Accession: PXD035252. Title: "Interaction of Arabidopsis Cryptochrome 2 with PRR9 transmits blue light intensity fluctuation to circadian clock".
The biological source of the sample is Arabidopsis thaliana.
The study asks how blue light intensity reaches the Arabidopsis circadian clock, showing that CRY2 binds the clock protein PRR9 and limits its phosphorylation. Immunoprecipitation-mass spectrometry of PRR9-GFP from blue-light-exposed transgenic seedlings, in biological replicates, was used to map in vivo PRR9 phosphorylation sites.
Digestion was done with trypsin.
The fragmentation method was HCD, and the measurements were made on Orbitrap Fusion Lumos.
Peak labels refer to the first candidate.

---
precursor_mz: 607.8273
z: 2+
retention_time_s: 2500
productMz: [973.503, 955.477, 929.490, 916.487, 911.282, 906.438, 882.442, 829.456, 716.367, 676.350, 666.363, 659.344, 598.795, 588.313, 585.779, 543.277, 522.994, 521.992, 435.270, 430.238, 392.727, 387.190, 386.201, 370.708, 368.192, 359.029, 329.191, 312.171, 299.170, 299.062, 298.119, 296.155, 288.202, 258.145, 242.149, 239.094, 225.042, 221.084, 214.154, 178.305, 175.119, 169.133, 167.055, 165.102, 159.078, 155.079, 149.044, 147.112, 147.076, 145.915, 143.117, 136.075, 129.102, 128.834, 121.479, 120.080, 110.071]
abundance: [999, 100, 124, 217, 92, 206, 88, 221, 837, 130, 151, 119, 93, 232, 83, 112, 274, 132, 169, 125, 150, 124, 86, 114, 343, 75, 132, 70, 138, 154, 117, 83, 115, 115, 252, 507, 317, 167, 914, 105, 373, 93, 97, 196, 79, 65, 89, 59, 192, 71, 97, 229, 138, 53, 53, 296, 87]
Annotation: 175.119 [y1+ +R]; 329.191 [y3+ +PG]; 430.238 [y4+ +T]; 588.313 [y6+ +GT]; 659.344 [y7+ +A]; 716.367 [y8+ +G]; 829.456 [y9+ +I]; 916.487 [y10+ +S]; 973.503 [y11+ +G]; 242.149 [b2+ +[Carbamidomethyl]-AL]; 299.170 [b3+ +G]; 386.201 [b4+ +S]; 368.192 [b4-H2O+]; 666.363 [b8-H2O+]; 214.154 [a2+]; 155.079 [PG internal]; 159.078 [GT internal]; 258.145 [LGS internal]
Rank 1: [Carbamidomethyl]-ALGSIGAGTTPGR (prob. 0.70)
Measured neutral mass: 1213.640 Da